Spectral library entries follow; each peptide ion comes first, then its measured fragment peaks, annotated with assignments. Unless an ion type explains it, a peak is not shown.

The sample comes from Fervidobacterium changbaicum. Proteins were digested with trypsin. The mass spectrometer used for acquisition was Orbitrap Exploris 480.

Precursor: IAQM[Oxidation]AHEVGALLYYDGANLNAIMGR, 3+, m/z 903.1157
#1 136.075 | 1000 [Y immonium]
#2 199.181 | 181 [int. LL-CO]
#3 227.175 | 173 [int. LL]
#4 232.141 | 297 [y_2]
#5 242.152 | 108 [int. GAL]
#6 363.180 | 288 [y_3]
#7 476.267 | 141 [y_4]
#8 477.229 | 118 [b_9++]
#9 512.746 | 315 [b_10++]
#10 547.299 | 118 [y_5]
#11 569.290 | 198 [b_11++]
#12 661.345 | 371 [y_6]
#13 774.426 | 195 [y_7]
#14 797.356 | 216 [b_7]
#15 888.478 | 340 [y_8]
#16 896.429 | 185 [b_8]
#17 959.510 | 201 [y_9]
#18 960.483 | 107 [b_10-CH4SO]
#19 1016.528 | 586 [y_10]
#20 1024.489 | 672 [b_10]
#21 1114.543 | 132 [y_11-NH3]
#22 1131.553 | 659 [y_11]
#23 1137.567 | 640 [b_11]
#24 1250.656 | 367 [b_12]
#25 1277.595 | 117 [y_12-NH3]
#26 1294.608 | 325 [y_12]
#27 1295.617 | 380 [y_12 M+1]
#28 1457.668 | 296 [y_13]
Reliability: 99%

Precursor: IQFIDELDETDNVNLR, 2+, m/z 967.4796
#1 120.080 | 142 [F immonium]
#2 175.119 | 186 [y_1]
#3 214.154 | 37 [a_2]
#4 225.122 | 140 [b_2-NH3]
#5 229.119 | 31 [int. ID]
#6 233.164 | 116 [int. FI-CO]
#7 242.149 | 1000 [b_2]
#8 245.076 | 108 [int. DE]
#9 248.139 | 42 [int. QF-CO]
#10 261.160 | 47 [int. FI]
#11 276.133 | 55 [int. QF]
#12 288.202 | 39 [y_2]
#13 358.157 | 87 [int. IDE]
#14 372.191 | 53 [b_3-NH3]
#15 376.185 | 57 [int. FID]
#16 385.216 | 36 [y_3-NH3]
#17 389.217 | 458 [b_3]
#18 402.245 | 138 [y_3]
#19 471.244 | 32 [int. IDEL]
#20 474.306 | 25 [a_4]
#21 501.315 | 53 [y_4]
#22 502.304 | 40 [b_4]
#23 505.229 | 62 [int. FIDE]
#24 615.359 | 246 [y_5]
#25 730.383 | 102 [y_6]
#26 746.366 | 41 [b_6]
#27 831.430 | 202 [y_7]
#28 901.937 | 29 [y_15-H2O++]
#29 942.451 | 34 [y_8-H2O]
#30 943.451 | 40 [y_8-NH3]
#31 960.469 | 299 [y_8]
#32 1057.479 | 55 [y_9-H2O]
#33 1058.485 | 57 [y_9-H2O M+1]
#34 1075.497 | 496 [y_9]
#35 1188.579 | 308 [y_10]
#36 1299.612 | 56 [y_11-H2O]
#37 1317.621 | 249 [y_11]
#38 1414.651 | 40 [y_12-H2O]
#39 1415.639 | 62 [b_12-H2O]
#40 1432.653 | 554 [y_12]
#41 1545.737 | 257 [y_13]
#42 1675.778 | 39 [y_14-NH3]
#43 1692.808 | 364 [y_14]
Reliability: 99%

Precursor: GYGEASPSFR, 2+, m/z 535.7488
#1 120.081 | 163 [F immonium]
#2 136.076 | 858 [Y immonium]
#3 159.076 | 156 [int. AS]
#4 175.118 | 253 [y_1]
#5 185.092 | 161 [int. SP]
#6 187.070 | 221 [int. GE]
#7 193.097 | 1000 [a_2]
#8 221.091 | 333 [b_2]
#9 258.107 | 96 [int. GEA]
#10 278.114 | 135 [b_3]
#11 288.120 | 89 [int. EAS]
#12 322.187 | 95 [y_2]
#13 489.245 | 134 [y_4-NH3]
#14 506.271 | 295 [y_4]
#15 593.303 | 395 [y_5]
#16 664.339 | 478 [y_6]
#17 793.378 | 152 [y_7]
#18 832.392 | 64 [y_8-H2O]
#19 850.400 | 804 [y_8]
Reliability: 99%